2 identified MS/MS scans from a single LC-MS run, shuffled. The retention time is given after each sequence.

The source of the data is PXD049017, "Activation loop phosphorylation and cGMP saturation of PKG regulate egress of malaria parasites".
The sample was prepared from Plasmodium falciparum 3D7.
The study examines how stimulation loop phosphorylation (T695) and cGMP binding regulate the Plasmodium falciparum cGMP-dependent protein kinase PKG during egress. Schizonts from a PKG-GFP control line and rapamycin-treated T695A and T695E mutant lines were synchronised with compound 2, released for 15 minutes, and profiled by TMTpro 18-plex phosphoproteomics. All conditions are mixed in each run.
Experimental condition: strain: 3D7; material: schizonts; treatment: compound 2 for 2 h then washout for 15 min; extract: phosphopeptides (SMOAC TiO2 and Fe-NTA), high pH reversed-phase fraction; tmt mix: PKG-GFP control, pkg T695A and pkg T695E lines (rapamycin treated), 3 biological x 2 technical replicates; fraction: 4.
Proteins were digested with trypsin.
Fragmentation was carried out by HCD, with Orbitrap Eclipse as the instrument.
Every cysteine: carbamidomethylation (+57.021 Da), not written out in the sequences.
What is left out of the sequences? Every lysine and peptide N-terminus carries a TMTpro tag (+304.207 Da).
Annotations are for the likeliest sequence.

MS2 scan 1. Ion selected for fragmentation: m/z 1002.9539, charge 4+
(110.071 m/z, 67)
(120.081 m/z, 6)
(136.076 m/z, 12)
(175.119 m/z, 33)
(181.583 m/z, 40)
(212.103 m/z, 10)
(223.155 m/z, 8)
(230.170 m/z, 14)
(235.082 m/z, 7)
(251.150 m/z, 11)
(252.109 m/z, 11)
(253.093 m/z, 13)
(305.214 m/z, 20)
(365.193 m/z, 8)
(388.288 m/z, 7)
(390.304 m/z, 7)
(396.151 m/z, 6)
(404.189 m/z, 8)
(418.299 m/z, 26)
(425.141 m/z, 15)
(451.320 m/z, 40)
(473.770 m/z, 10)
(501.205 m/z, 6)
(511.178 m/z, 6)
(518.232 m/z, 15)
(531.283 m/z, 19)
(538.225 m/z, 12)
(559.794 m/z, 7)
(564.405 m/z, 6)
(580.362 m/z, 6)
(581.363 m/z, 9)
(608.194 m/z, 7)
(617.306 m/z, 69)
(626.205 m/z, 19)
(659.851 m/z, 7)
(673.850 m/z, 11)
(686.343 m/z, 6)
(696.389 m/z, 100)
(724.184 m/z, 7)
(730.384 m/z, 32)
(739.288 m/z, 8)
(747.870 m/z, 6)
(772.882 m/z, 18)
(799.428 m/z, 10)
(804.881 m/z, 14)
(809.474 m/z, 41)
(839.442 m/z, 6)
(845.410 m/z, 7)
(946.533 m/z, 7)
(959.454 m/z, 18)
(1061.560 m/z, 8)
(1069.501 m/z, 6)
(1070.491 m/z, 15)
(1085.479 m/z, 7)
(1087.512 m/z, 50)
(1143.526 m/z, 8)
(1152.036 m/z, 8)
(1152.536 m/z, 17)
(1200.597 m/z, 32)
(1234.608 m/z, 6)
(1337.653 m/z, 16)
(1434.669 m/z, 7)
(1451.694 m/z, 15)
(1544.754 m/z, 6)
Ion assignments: {"y1": 175.119, "y3": 404.189, "y4": 518.232, "y5": 617.306, "y6": 730.384, "y7": 845.410, "y8": 959.454, "y9": 1087.512, "y10": 1200.597, "y11": 1337.653, "y12": 1451.694, "y14²⁺": 839.442, "b1": 418.299, "b2": 581.363, "b3": 696.389, "b4": 809.474, "b5": 946.533, "b5²⁺": 473.770, "b6": 1061.560, "b6²⁺": 531.283, "b7²⁺": 559.794, "b9²⁺": 673.850, "b11²⁺": 804.881, "y4-NH3": 501.205, "y9-H2O": 1069.501, "y9-NH3": 1070.491, "y12-NH3": 1434.669, "y20-H3PO4²⁺": 1152.036, "b11-CH4SO": 1544.754, "a1": 390.304, "internal PN": 212.103, "internal IH-CO": 223.155, "internal IH": 251.150, "internal NH": 252.109, "internal HD": 253.093, "internal INH": 365.193, "internal HDGD": 425.141, "internal PNS[+79.9663]DDD": 724.184, "immonium H": 110.071, "immonium Y": 136.076, "cleaved tag": 305.214, "y20-H3PO4²⁺ 13C": 1152.536}
Top candidate: IYDIHDGDIM[+15.9949]DPNS[+79.9663]DDDIINHIQNDIVNNDR
Confidence in the match: confident, 99%
Elution time: 122.7 minutes

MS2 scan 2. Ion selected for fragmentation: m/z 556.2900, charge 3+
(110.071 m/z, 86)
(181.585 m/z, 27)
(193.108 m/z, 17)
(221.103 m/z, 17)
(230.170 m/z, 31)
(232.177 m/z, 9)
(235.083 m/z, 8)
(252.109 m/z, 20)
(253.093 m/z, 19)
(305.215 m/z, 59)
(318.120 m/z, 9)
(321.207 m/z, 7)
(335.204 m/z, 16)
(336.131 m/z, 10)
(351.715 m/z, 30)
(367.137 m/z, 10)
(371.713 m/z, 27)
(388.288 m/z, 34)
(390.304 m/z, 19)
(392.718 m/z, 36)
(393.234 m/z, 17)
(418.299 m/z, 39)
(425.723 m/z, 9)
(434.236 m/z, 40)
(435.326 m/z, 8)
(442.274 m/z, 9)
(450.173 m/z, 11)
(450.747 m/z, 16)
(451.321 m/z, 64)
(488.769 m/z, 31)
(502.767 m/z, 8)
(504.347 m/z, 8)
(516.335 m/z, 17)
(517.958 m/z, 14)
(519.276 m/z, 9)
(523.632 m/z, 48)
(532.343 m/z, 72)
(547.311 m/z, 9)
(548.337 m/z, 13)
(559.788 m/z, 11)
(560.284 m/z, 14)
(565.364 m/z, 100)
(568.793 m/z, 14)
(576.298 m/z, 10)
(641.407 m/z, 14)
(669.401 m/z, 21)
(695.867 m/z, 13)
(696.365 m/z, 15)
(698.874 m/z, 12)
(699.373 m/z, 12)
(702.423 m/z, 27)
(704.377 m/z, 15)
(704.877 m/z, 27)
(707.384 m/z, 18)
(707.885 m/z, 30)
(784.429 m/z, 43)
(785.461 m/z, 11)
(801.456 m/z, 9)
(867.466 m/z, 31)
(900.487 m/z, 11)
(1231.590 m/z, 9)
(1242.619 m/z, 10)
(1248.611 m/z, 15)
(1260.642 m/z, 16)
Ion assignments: {"y1": 451.321, "y2": 565.364, "y3": 702.423, "y3²⁺": 351.715, "b1": 418.299, "b2": 532.343, "b3": 669.401, "b3²⁺": 335.204, "b4": 784.429, "b4²⁺": 392.718, "y2-NH3": 548.337, "y4-H3PO4": 785.461, "y4-H3PO4²⁺": 393.234, "y5-H3PO4": 900.487, "y5-H3PO4²⁺": 450.747, "y6-H3PO4²⁺": 519.276, "y7-H3PO4²⁺": 576.298, "b5-H3PO4": 867.466, "b5-H3PO4²⁺": 434.236, "b6-H3PO4²⁺": 502.767, "b7-H3PO4²⁺": 559.788, "a1": 390.304, "a2": 504.347, "a3": 641.407, "precursor-H3PO4³⁺": 523.632, "internal NH": 252.109, "internal HD": 253.093, "internal NHD": 367.137, "immonium H": 110.071, "cleaved tag": 305.215, "b7-H3PO4²⁺ 13C": 560.284}
Top candidate: INHDT[+79.9663]HNK
Confidence in the match: confident, 99%
Elution time: 28.3 minutes